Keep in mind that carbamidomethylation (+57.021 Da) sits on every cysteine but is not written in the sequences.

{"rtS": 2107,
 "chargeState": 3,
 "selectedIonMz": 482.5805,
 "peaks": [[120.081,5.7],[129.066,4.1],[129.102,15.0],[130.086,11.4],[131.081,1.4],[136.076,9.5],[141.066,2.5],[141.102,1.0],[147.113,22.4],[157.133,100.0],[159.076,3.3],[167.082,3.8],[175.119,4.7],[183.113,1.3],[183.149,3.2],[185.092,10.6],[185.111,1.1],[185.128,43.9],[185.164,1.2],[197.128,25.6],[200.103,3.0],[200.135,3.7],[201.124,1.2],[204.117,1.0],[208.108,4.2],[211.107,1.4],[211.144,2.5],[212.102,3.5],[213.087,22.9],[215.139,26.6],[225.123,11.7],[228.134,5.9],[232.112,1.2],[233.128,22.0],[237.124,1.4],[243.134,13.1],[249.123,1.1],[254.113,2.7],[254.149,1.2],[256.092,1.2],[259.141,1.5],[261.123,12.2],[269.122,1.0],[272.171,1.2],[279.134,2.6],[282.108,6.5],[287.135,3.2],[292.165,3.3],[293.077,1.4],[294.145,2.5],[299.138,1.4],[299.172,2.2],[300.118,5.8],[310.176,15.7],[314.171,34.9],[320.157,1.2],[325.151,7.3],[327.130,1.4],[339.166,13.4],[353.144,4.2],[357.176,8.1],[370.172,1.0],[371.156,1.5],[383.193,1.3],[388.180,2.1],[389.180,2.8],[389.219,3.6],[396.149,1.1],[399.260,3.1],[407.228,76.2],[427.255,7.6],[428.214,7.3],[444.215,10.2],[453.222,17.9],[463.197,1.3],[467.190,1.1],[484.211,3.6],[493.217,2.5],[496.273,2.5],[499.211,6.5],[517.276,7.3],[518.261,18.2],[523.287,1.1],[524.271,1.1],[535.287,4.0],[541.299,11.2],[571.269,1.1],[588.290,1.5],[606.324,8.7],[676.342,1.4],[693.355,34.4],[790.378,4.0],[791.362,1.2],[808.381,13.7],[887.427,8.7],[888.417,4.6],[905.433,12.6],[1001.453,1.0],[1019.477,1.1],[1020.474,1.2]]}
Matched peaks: y1-H2O+ 129.102; y1-NH3+ 130.086; internal SA-CO 131.081; imm(Y) 136.076; internal SA-H2O 141.066; y1+ 147.113; a2+ 157.133; internal SA 159.076; internal PD-CO 185.092; b2+ 185.128; internal AQ 200.103; y3++ 204.117; internal NP 212.102; internal PD 213.087; internal IE-CO 215.139; internal IE-H2O 225.123; internal IN 228.134; internal PY-CO 233.128; internal IE 243.134; internal PY 261.123; internal SAQ-H2O 269.122; internal PDS-H2O 282.108; internal SAQ 287.135; y2-H2O+ 292.165; internal PDS 300.118; y2+ 310.176; b3+ 314.171; internal NPD 327.130; internal EIN-H2O 339.166; internal EIN 357.176; internal PDSA 371.156; internal QPY 389.180; y3-H2O+ 389.219; a4+ 399.260; y3+ 407.228; b4+ 427.255; y8-H2O++ 444.215; y8++ 453.222; internal PDSAQ 499.211; y4-H2O+ 517.276; y4-NH3+ 518.261; b5-H2O+ 523.287; b5-NH3+ 524.271; y4+ 535.287; b5+ 541.299; y5+ 606.324; y6+ 693.355; y7-H2O+ 790.378; y7-NH3+ 791.362; y7+ 808.381; y8-H2O+ 887.427; y8+ 905.433; y9+ 1019.477; y9+ M+1 1020.474
Peptide call: AIEINPDSAQPYK, confident, 99%
Modified residues: none; Elemental formula: C64H100N16O22; Theoretical neutral mass: 1444.7198 Da; Mass error: -0.1 ppm; Explained intensity: 84%; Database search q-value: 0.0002

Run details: Species listed for the study: Homo sapiens and Mus musculus. The study develops and quality-controls protocols for separating extracellular vesicles from human and mouse brain tissue and from human cerebrospinal fluid, characterising them biophysically and by proteomics. This deposited run covers the proteome of extracellular vesicles isolated from human cerebrospinal fluid. Sample conditions: material: cerebrospinal fluid extracellular vesicles; extract: phosphatidylserine affinity capture (MagCapture), in-gel digestion. Proteolytic enzyme: trypsin. Acquired on Q Exactive HF with HCD.